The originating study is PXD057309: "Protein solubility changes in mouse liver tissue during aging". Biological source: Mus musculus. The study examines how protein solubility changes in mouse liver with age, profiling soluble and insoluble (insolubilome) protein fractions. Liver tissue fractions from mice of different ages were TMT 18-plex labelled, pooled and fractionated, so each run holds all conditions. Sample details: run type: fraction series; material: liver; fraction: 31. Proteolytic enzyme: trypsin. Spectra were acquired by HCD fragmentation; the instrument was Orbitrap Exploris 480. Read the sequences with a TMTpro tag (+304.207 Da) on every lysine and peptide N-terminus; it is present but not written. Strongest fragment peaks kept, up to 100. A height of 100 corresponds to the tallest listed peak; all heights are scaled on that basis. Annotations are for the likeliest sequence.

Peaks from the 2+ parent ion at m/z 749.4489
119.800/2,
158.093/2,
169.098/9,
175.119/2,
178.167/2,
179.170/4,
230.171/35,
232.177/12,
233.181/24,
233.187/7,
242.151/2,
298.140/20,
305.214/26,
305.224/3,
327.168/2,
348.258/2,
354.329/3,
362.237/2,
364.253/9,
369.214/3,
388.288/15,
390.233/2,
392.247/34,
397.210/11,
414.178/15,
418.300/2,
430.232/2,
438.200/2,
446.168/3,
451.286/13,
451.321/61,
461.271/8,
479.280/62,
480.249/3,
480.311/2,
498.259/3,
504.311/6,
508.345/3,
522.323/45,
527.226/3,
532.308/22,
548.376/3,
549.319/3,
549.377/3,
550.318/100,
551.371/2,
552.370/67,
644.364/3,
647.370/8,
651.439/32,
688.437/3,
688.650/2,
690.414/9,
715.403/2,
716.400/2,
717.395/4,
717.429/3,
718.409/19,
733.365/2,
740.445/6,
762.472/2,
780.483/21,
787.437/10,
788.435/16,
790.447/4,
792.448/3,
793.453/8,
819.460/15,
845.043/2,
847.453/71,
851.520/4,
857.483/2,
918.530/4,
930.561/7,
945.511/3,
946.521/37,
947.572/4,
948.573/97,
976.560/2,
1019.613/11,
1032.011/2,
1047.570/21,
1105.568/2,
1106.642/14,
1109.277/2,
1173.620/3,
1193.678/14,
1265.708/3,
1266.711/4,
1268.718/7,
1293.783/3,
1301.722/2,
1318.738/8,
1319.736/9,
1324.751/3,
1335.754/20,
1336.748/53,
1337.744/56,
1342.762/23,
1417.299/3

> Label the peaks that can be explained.
451.321  y1 +K
552.370  y2 +T
651.439  y3 +V
780.483  y4 +E
851.520  y5 +A
948.573  y6 +P
1019.613  y7 +A
1106.642  y8 +S
392.247  b1 +S
479.280  b2 +S
550.318  b3 +A
647.370  b4 +P
718.409  b5 +A
847.453  b6 +E
946.521  b7 +V
1047.570  b8 +T
762.472  y4-H2O
930.561  y6-H2O
461.271  b2-H2O
532.308  b3-H2O
364.253  a1
451.286  a2
522.323  a3
690.414  a5
819.460  a6
918.530  a7
740.445  precursor-H2O++
169.098  int. AP
298.140  int. PAE
327.168  int. SAPA
397.210  int. PAEV
498.259  int. PAEVT
305.214  whole tag

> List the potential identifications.
SSAPAEVTK [confident, 99%]

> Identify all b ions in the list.
b1, b2, b3, b4, b5, b6, b7 and b8.

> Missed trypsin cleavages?
The peptide contains none.

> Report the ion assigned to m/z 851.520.
The peak at m/z 851.520 is assigned to y5, which represents the last 5 residues (AEVTK), charge 1+.

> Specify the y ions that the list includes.
y1, y2, y3, y4, y5, y6, y7 and y8.